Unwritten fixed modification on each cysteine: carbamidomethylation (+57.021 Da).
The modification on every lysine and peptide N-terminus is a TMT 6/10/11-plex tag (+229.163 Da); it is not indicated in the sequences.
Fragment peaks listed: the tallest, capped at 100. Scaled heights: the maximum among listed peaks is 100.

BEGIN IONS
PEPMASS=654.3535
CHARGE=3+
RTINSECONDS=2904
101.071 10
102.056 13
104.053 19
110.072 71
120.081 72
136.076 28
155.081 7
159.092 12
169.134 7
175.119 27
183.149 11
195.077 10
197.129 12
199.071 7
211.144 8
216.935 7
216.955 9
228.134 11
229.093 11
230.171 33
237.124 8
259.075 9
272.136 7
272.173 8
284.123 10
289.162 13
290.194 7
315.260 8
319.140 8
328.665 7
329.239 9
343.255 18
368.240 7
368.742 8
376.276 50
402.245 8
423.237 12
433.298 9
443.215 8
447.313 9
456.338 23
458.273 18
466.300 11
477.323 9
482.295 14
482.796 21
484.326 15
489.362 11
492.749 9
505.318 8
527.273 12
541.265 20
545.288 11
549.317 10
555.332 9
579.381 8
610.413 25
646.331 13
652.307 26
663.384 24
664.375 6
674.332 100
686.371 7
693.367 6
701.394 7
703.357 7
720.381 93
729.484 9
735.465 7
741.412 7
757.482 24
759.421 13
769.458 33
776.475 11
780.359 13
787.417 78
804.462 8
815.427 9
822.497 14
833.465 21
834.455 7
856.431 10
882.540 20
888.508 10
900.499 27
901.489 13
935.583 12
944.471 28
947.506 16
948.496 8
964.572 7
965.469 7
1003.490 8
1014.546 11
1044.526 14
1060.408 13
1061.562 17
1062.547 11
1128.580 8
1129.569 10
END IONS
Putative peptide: NNSELLNNLGNFINR (confidence 99%)
Mods: only the fixed ones; Theoretical neutral mass: 1960.0329 Da; Precursor mass error: +2.9 ppm; Source protein: Methionine--tRNA ligase, cytoplasmic (Mars1, D3Z941); Protein positions: 644-658; Taxon: Rattus norvegicus; Neutral mass: 1960.039 Da; Stretches of unproven order: N1-S3, G10-N11
Fragment matches: E immonium at 102.056; F immonium at 120.081; y1 at 175.119; intact tag at 230.171; y2-NH3 at 272.136; y2 at 289.162; internal-GNF at 319.140; y3 at 402.245; b3-H2O at 527.273; b3 at 545.288; y4 at 549.317; y5-NH3 at 646.331; b4 at 674.332; y6-NH3 at 703.357; y6 at 720.381; a5 at 759.421; b5 at 787.417; y7 at 833.465; b6 at 900.499; y8 at 947.506; b7 at 1014.546; y9-NH3 at 1044.526; y9 at 1061.562; b8 at 1128.580

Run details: The biological material was derived from Rattus norvegicus. Conditions of this sample: material: adenohypophysis; multiplexed conditions: negative control and GnRH (gonadorelin) treated. enzyme=trypsin. Spectra from Q Exactive HF, fragmentation method HCD.